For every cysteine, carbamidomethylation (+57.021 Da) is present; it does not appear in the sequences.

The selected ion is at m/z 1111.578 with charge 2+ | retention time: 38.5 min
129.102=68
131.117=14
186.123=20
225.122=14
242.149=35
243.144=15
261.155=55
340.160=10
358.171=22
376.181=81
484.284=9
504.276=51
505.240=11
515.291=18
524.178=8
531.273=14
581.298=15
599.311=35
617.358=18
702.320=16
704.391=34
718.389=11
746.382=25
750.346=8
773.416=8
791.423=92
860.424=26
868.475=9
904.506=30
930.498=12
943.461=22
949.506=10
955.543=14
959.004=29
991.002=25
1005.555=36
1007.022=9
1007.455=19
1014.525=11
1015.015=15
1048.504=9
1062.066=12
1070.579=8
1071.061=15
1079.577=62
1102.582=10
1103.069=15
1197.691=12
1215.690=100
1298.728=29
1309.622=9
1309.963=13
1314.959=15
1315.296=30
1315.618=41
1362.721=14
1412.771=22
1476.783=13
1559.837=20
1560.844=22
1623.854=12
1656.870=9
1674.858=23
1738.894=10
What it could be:
#1 LQGGKDFNM[+15.9949]PLTISSLKDGGK - 99%
PTMs: oxidation on M9 | Calculated monoisotopic mass: 2221.1413 Da | Bond coverage: 14 of 20 | Protein's organism: Homo sapiens | Measured neutral mass: 2221.141 Da | Residues whose order the peaks leave open: L1-Q2, G3-K5, P10-L11, G19-K21
Ions assigned: [(261.155, "y3"), (376.181, "y4"), (504.276, "y5"), (617.358, "y6"), (704.391, "y7"), (791.423, "y8"), (904.506, "y9"), (1005.555, "y10"), (1215.690, "y12"), (1362.721, "y13"), (991.002, "y19++"), (242.149, "b2"), (484.284, "b5"), (599.311, "b6"), (746.382, "b7"), (860.424, "b8"), (1007.455, "b9"), (129.102, "y1-H2O"), (186.123, "y2-H2O"), (243.144, "y3-H2O"), (358.171, "y4-H2O"), (773.416, "y8-H2O"), (1298.728, "y13-CH4SO"), (1412.771, "y14-CH4SO"), (1559.837, "y15-CH4SO"), (1674.858, "y16-CH4SO"), (959.004, "y19-CH4SO++"), (225.122, "b2-NH3"), (581.298, "b6-H2O"), (943.461, "b9-CH4SO"), (718.389, "a7"), (1079.577, "precursor-CH4SO++"), (1103.069, "precursor-NH3++"), (505.240, "int. KDFN"), (524.178, "int. DFNM[+15.9949]"), (1560.844, "y15-CH4SO M+1")]

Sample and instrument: Source organism: Homo sapiens. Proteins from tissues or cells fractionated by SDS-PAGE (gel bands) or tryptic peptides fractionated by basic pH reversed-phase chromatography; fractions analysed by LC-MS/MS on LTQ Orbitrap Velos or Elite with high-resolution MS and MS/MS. Conditions of this sample: clinical group: histologically normal; time: fetal; material: heart; extract: basic reversed-phase peptide fractionation; method: basic reversed-phase fractionation, LTQ Orbitrap Elite; fraction: 25. The peptides result from digestion with trypsin. Spectra were acquired by HCD fragmentation.